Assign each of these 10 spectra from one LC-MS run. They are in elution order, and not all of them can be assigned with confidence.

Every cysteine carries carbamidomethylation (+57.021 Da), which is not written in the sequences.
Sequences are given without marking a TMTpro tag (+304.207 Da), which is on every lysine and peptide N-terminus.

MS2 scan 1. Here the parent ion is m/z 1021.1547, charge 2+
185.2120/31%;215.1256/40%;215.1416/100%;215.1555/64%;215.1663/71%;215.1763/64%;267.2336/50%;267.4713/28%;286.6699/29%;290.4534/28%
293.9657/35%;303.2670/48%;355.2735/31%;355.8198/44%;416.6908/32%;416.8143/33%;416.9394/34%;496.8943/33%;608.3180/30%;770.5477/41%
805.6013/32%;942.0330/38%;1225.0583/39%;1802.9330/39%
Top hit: none found

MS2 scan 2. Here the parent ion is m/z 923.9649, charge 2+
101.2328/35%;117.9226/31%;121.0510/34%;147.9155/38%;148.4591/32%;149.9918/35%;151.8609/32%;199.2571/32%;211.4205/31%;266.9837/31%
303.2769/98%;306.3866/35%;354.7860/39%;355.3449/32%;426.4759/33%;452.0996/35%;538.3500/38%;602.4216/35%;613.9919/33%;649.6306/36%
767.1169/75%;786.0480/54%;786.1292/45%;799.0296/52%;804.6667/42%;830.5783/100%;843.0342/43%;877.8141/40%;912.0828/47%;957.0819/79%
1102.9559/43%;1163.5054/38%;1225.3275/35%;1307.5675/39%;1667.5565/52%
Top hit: unknown

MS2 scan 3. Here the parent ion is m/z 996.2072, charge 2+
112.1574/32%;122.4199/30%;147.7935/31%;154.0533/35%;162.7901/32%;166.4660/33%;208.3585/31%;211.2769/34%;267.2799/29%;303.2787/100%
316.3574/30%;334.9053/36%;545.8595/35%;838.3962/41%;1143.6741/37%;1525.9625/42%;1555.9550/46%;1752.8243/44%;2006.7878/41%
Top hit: unidentified

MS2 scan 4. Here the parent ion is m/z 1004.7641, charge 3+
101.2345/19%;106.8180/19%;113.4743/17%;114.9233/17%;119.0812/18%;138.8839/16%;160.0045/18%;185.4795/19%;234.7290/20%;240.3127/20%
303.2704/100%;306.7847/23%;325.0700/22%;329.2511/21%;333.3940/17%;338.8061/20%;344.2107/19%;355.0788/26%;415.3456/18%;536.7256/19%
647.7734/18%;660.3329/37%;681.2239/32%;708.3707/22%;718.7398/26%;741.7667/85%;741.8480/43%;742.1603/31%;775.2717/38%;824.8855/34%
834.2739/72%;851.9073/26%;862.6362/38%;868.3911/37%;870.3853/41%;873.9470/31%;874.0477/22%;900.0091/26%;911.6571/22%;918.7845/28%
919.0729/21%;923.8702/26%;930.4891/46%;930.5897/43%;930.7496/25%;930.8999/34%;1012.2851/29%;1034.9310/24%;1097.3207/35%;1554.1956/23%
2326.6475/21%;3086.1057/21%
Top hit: unidentified

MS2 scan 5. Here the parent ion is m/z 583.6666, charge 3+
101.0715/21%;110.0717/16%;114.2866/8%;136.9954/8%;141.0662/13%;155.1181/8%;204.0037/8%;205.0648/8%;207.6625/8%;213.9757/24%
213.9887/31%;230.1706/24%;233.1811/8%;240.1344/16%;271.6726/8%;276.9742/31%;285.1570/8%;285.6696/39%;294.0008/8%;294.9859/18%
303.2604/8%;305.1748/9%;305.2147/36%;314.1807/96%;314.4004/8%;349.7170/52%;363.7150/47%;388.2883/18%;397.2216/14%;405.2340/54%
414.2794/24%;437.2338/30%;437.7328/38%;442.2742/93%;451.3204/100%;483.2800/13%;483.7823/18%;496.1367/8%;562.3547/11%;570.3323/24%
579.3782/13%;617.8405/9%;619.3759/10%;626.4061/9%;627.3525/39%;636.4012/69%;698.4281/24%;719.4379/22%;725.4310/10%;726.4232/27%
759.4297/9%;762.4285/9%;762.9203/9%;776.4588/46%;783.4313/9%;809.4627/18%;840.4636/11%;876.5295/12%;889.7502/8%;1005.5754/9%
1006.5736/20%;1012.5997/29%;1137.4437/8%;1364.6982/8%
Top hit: unassigned

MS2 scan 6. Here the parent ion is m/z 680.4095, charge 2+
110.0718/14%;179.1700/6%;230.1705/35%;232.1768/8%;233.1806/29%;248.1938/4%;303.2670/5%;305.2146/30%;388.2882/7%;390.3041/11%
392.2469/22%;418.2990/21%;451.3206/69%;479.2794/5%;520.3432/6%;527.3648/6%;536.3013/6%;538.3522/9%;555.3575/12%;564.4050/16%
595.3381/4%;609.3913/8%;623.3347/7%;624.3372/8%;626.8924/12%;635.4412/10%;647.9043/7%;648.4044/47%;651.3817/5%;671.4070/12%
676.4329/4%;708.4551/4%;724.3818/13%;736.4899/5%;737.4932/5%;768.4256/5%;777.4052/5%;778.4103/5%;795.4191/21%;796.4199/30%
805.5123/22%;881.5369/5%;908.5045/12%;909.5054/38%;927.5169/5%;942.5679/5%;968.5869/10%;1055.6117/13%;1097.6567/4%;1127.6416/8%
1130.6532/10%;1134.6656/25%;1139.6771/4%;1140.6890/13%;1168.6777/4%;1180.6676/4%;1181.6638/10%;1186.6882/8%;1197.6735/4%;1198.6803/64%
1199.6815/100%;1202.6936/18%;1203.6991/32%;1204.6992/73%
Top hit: SSM(ox)VALK, 50%
What each peak is: 305.2146 (whole tag), 392.2469 (b1), 451.3206 (y1), 479.2794 (b2), 564.4050 (y2), 635.4412 (y3), 671.4070 (prec-H2O++), 768.4256 (a5), 778.4103 (b5-H2O), 796.4199 (b5), 909.5054 (b6), 968.5869 (y6)

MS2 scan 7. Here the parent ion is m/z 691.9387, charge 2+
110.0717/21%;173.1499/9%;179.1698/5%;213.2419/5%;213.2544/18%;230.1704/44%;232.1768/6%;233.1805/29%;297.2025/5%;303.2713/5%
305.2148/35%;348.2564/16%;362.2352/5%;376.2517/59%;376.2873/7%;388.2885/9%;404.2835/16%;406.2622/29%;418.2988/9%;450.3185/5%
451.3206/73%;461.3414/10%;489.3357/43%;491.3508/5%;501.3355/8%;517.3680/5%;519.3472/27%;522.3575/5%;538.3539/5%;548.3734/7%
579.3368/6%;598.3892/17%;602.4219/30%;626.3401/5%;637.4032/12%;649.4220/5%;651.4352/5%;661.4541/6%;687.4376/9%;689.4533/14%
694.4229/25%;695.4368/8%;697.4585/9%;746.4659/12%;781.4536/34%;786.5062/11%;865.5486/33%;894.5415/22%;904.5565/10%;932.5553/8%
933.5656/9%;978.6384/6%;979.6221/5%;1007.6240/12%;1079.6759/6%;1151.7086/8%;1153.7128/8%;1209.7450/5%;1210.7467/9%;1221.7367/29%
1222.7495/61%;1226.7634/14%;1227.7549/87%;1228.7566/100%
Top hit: ALSLGWK, 35%; or ALLSGWK, 25%
Two adjacent residues could be the other way round.
What each peak is under the best match: 305.2148 (whole tag), 348.2564 (a1), 376.2517 (b1), 451.3206 (y1), 461.3414 (a2), 489.3357 (b2), 548.3734 (a3), 637.4032 (y2), 661.4541 (a4), 689.4533 (b4), 694.4229 (y3), 894.5415 (y5), 904.5565 (a6), 932.5553 (b6), 933.5656 (b6 isotope), 1007.6240 (y6)

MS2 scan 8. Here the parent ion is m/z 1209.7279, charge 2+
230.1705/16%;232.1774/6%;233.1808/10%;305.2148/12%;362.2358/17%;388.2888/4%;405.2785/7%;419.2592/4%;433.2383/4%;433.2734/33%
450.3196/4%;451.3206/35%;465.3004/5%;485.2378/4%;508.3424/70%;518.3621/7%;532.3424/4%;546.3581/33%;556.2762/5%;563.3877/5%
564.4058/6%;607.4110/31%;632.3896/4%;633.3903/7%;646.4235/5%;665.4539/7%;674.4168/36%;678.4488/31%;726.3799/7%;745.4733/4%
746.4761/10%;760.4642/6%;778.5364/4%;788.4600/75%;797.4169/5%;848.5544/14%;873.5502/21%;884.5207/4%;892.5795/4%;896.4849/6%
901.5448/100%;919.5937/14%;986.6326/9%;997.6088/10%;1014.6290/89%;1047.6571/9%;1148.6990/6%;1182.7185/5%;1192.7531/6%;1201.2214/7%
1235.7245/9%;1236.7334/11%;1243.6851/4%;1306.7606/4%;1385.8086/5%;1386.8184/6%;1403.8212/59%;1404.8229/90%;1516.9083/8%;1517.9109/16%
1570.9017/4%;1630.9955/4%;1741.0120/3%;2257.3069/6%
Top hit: no confident match

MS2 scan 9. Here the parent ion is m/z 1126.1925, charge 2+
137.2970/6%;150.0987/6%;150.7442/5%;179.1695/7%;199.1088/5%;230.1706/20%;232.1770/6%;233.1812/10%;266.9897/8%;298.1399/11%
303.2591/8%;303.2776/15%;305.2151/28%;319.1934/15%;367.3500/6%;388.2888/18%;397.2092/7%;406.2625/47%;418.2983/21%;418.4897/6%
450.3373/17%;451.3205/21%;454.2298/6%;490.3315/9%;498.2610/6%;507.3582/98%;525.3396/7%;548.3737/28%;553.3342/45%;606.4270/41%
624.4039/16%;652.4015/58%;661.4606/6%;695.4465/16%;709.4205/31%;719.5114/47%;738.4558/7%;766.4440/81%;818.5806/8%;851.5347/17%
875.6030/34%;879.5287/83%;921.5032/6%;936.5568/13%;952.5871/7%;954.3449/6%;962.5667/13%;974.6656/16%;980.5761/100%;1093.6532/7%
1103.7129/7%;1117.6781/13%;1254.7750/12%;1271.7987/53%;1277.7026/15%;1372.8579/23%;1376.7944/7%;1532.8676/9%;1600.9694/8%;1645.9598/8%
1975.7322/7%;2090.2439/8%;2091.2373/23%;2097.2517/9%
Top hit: no confident match

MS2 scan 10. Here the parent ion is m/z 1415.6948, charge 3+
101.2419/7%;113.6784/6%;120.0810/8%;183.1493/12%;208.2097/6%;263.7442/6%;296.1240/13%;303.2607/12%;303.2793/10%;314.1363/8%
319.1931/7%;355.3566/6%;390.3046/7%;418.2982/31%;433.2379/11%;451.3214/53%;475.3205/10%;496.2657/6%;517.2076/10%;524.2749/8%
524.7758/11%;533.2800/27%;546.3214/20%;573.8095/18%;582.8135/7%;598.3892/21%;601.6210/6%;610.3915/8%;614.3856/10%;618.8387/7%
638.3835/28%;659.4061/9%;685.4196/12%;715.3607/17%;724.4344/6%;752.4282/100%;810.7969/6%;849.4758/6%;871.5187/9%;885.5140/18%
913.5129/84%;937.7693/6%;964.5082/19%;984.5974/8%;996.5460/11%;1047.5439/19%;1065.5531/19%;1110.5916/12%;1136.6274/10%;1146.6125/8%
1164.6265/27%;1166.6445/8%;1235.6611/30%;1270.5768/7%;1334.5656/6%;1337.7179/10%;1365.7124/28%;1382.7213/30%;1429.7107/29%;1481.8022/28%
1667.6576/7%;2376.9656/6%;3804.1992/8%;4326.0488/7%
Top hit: no peptide assigned

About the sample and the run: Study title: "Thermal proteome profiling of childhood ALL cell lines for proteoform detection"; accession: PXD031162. The sample was obtained from Homo sapiens. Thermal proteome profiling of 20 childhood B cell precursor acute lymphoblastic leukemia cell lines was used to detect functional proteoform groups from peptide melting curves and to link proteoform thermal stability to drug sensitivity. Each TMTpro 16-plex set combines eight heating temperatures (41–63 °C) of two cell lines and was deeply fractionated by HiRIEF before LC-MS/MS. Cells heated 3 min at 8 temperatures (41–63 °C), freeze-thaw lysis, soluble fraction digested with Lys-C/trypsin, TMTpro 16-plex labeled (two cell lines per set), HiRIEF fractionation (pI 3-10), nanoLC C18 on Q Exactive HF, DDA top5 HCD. Experimental condition: material: cells; health: childhood B cell precursor acute lymphoblastic leukemia; extract: soluble protein after heat treatment; fraction: 57. For digestion, trypsin was used. Fragmentation by HCD; spectra measured on Q Exactive HF.